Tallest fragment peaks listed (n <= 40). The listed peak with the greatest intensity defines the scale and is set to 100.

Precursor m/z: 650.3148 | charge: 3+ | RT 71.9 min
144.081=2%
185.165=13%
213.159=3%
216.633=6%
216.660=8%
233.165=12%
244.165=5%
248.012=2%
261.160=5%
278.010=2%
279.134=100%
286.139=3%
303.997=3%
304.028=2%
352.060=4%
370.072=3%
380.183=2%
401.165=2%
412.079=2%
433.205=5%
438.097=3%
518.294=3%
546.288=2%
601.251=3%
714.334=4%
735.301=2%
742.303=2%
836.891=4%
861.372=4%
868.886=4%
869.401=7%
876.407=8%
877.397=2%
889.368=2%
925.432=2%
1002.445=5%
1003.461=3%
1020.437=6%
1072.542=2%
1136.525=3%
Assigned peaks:
m/z 185.165: a2
m/z 213.159: b2
m/z 244.165: y2
m/z 714.334: b6
m/z 836.891: y14-CH4SO^2+
m/z 868.886: y14^2+
m/z 876.407: y7
m/z 925.432: y15^2+
m/z 1136.525: y9
Proposed peptide: VLGFC(cam)HVLM(ox)PEDQYPK - 0.90
PTMs: carbamidomethylation on C5 and oxidation on M9
Molecular formula: C88H133N21O25S2
Matched intensity: 18%
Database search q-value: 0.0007
From protein: Sodium/potassium-transporting ATPase subunit alpha (atp1a3b, Q4KMK4)
Protein positions: 552-567
Taxon: Danio rerio

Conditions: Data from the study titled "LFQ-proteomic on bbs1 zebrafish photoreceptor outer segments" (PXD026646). Biological source: Danio rerio. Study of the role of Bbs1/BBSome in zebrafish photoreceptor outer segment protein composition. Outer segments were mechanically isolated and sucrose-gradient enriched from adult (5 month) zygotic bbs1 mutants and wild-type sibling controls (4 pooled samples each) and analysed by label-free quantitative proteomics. Proteins were proteolysed with trypsin. The fragmentation method was HCD, and the measurements were made on Q Exactive HF.